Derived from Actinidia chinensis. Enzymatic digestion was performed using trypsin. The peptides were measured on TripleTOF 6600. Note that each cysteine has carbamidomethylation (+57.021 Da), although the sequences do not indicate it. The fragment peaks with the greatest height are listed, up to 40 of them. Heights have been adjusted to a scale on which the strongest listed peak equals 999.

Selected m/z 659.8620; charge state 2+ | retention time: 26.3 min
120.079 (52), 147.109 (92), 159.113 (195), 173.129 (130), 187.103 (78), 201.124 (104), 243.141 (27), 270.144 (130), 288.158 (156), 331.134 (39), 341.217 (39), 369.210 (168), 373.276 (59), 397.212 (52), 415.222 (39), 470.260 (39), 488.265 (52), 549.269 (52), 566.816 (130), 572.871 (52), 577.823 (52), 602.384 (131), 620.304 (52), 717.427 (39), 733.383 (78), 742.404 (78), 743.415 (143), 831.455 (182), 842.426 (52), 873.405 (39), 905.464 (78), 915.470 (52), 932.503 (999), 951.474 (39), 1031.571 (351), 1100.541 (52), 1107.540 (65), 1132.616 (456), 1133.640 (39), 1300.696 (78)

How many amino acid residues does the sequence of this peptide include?
The peptide is 13 residues long.

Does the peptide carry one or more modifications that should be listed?
Modifications to report: none.

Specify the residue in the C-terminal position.
Lysine (K)

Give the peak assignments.
373.28 is y3 | 602.38 is y6 | 717.43 is y7 | 831.46 is y8 | 932.50 is y9 | 1031.57 is y10 | 1132.62 is y11 | 566.82 is y11(2+) | 288.16 is b3 | 488.27 is b5 | 915.47 is y9-17 | 270.14 is b3-18 | 369.21 is b4-18 | 470.26 is b5-18 | 159.11 is a2 | 173.13 is int. VT-28 | 201.12 is int. VT

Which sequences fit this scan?
SVTVTNDGATILK
Match confidence: 99%

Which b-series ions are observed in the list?
b3 and b5.